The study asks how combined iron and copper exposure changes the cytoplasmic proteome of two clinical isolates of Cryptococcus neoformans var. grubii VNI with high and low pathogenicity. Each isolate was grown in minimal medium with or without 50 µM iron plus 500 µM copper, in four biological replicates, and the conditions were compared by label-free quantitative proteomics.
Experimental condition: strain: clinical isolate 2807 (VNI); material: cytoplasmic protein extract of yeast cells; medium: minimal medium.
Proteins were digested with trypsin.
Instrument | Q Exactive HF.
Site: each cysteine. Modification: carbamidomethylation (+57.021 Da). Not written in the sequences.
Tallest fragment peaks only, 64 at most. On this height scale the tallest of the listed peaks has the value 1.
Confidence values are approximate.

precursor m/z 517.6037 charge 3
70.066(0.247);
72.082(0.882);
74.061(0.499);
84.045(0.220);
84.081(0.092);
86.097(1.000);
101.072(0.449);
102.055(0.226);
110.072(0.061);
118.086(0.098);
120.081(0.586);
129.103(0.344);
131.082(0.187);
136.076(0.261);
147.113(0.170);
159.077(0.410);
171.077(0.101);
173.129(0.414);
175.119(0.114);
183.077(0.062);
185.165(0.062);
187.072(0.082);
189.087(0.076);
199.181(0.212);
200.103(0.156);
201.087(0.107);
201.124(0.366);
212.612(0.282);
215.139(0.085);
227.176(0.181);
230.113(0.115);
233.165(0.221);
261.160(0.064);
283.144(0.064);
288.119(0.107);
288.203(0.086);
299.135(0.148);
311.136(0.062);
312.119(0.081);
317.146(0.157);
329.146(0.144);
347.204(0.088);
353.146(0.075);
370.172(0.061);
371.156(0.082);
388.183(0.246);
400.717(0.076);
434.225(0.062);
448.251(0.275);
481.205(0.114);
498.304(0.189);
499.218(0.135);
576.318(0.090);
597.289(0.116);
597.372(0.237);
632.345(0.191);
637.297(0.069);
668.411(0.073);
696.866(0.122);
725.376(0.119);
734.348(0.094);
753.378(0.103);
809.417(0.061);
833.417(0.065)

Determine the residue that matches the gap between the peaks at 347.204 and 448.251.
The separation is 101.047, consistent with threonine (T) at residue mass 101.048.

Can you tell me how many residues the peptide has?
It contains 14 residues.

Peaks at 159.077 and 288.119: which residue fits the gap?
The gap equals 129.042 and corresponds to glutamate (E), which has a residue mass of 129.043.

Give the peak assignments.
{"72.082": "imm(V)", "74.061": "a1", "84.045": "imm(E-H2O)", "101.072": "imm(Q)", "102.055": "imm(E)", "120.081": "imm(F)", "131.082": "a2", "159.077": "b2", "175.119": "y1", "288.119": "b3", "347.204": "y3", "448.251": "y4", "632.345": "y11^2", "696.866": "y12^2", "725.376": "y13^2"}

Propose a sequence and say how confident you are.
1. TGEGVREVFQTATR, very high, 99%